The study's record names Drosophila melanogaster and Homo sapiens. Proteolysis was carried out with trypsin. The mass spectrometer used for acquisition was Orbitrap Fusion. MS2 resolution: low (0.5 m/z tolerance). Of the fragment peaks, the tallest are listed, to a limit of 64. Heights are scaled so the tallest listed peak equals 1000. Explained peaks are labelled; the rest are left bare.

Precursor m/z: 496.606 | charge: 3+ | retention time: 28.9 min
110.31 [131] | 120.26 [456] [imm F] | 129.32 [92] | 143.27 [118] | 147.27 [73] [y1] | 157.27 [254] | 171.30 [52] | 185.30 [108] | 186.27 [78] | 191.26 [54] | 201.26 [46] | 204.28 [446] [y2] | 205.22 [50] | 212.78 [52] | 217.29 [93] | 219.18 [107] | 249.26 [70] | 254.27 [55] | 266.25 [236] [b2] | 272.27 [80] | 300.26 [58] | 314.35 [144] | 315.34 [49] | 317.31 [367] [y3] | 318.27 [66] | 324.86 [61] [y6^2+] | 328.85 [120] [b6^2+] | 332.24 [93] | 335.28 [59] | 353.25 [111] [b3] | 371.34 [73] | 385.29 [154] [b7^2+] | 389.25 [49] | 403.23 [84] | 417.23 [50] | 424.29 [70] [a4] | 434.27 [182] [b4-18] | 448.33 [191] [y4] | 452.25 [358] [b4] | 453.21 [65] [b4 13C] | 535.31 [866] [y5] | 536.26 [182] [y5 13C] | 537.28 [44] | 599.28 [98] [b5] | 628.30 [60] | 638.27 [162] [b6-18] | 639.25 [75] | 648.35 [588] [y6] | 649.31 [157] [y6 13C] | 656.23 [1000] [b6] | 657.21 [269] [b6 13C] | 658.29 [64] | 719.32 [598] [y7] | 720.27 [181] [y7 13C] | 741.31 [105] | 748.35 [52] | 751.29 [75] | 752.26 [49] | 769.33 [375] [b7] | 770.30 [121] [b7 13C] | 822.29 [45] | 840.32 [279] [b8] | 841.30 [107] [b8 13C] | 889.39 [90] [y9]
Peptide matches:
1. HQSVFGLAISMIGK (0.99)
Modified residues: none; Elemental formula: C67H110N18O18S; Calculated monoisotopic mass: 1486.7966 Da; Bonds covered: 12 of 13; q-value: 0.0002; Species: Drosophila melanogaster; Neutral mass: 1486.796 Da